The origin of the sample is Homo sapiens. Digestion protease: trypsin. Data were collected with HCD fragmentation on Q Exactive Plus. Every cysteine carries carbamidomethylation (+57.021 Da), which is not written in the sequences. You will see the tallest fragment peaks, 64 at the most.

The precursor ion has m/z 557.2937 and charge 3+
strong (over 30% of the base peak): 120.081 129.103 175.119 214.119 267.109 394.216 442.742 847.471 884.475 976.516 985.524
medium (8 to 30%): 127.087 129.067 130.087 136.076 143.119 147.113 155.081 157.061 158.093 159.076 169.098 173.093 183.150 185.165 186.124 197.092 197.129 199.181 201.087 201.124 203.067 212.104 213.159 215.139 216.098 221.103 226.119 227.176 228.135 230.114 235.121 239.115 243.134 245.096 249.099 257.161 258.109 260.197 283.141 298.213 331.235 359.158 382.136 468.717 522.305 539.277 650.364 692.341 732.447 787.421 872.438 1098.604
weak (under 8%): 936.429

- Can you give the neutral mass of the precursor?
  1668.859 Da, the result of (m/z minus 1.00728) times 3.

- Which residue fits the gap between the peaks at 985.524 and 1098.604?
  The spacing comes out at 113.080. That corresponds to leucine or isoleucine (L/I), residue mass 113.084.

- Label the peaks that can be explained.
  120.081 imm. F, 158.093 y1-NH3, 175.119 y1, 186.124 a2, 197.092 b2-NH3, 212.104 internal-TGA-H2O, 214.119 b2, 230.114 internal-TGA, 257.161 y2-NH3, 258.109 internal-GAE, 359.158 internal-TGAE, 394.216 y6 2+, 442.742 y7 2+, 522.305 y4, 650.364 y5, 787.421 y6, 884.475 y7, 985.524 y8, 1098.604 y9

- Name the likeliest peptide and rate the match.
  {"VNTGAELTPHQTFVR": "99%"}

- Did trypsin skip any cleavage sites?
  None were missed.